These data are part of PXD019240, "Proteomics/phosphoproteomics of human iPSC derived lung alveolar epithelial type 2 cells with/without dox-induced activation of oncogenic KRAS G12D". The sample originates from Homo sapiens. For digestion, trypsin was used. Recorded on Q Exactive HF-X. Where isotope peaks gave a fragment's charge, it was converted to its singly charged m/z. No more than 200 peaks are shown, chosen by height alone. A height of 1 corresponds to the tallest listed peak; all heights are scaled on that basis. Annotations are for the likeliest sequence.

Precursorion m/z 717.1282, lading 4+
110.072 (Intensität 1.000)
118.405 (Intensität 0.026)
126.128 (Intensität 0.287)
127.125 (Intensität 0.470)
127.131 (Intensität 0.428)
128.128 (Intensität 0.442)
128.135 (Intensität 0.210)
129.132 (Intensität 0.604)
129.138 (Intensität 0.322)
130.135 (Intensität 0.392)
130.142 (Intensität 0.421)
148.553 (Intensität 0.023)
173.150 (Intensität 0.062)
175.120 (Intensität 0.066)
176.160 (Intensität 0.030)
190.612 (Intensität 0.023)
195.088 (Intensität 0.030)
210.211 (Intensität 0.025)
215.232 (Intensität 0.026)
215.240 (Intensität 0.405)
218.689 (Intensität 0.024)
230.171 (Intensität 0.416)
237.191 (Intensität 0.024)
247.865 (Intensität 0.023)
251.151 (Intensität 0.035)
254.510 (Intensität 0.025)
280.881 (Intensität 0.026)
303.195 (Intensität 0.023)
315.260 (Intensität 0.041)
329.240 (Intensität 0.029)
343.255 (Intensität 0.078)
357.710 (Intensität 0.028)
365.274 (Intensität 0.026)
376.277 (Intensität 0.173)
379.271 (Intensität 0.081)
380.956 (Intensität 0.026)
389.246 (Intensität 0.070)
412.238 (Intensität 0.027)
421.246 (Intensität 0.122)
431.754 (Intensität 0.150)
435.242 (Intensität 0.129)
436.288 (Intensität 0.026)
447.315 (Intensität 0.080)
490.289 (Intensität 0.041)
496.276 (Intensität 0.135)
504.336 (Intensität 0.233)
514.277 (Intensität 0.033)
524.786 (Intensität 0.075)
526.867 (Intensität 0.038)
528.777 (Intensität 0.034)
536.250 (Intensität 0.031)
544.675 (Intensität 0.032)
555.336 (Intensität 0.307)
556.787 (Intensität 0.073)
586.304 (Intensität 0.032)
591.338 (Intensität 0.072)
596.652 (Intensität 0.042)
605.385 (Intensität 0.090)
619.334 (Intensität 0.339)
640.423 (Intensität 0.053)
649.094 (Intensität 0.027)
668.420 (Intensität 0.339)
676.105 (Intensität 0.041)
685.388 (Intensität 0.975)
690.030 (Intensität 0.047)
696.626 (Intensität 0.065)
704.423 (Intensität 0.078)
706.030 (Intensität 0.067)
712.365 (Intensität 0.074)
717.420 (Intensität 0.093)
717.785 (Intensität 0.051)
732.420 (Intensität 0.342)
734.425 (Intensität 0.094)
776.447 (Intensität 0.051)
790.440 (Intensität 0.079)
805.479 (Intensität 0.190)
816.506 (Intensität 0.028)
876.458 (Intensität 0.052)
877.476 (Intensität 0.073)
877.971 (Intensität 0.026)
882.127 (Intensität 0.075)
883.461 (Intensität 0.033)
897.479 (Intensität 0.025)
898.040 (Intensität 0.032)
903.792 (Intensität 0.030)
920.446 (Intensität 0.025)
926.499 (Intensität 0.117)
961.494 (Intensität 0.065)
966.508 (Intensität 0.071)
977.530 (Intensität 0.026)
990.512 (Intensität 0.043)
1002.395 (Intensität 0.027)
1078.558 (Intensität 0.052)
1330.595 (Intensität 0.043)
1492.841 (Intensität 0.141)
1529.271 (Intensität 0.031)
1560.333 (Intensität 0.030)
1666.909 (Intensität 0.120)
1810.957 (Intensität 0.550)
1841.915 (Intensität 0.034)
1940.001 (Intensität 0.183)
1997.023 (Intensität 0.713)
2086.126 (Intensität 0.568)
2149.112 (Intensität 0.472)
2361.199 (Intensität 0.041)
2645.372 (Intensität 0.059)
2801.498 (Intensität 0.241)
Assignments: y1+ (376.277), y2+ (447.315), y3+ (504.336), y4+ (605.385), y4++ (303.195), y5+ (734.425), y9+ (1078.558), y11+ (1492.841), y12++ (790.440), y13+ (1666.909), y14++ (877.476), y15+ (1810.957), y16+ (1940.001), y17+ (1997.023), b1+ (343.255), b2+ (490.289), b3+ (619.334), b4+ (732.420), b5++ (435.242), b6+ (926.499), b8++ (556.787), b13+++ (596.652), y15-NH3++ (897.479), y16-H2O++ (961.494), b3-CH4SO+ (555.336), b4-CH4SO+ (668.420), b5-CH4SO+ (805.479), a1+ (315.260), a3+ (591.338), a4+ (704.423), int. HG (195.088), int. LH (251.151), immonium H (110.072), cleaved tag (230.171), reporter (126.128), reporter (127.125), reporter (127.131), reporter (128.128), reporter (128.135), reporter (129.132), reporter (129.138), reporter (130.135), reporter (130.142), y14++ 13C (877.971)
Best hit: (+229.16)-LM(+15.99)ELHGEGSSSGK(+229.16)ATGDETGAK(+229.16)
Est. probability: 99%
Modified residues: a TMT 6/10/11-plex tag on the N-terminus, oxidation on M2, a TMT 6/10/11-plex tag on K13 and a TMT 6/10/11-plex tag on K22
Elemental formula: C111[13C]12H204N29[15N]3O43S
Theoretical neutral mass: 2864.4794 Da
Intensity explained: 65%
Cleavages seen: 17 of 21
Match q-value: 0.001
Neutral mass: 2864.484 Da
Order not shown by the fragments: G12-K13, A14-D17